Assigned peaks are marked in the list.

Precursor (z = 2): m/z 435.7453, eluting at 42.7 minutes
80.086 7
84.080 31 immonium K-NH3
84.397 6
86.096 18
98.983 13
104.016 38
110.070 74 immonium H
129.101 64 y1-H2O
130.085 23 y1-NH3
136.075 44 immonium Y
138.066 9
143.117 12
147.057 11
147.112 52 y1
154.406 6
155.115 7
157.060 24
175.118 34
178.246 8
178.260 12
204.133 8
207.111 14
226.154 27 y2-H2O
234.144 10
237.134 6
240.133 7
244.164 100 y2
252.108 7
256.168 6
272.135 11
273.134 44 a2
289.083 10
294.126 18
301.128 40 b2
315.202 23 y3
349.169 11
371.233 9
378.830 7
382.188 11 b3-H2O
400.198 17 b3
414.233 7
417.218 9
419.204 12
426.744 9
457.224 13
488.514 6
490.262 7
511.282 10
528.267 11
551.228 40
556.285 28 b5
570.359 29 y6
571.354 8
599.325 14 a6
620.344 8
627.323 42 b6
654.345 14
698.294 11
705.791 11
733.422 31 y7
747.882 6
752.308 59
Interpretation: HYVGVAPK, probability 0.99
Modified residues: none
Elemental formula: C41H63N11O10
Calculated mass: 869.4759 Da
Share of listed intensity explained: 55%
Bonds covered: 6 of 7
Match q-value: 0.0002
Observed mass: 869.476 Da
Stretches of unproven order: G4-V5

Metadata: Conditions of this sample: organism: Saccharomyces cerevisiae. Proteins were digested with trypsin. Fragmentation was carried out by HCD.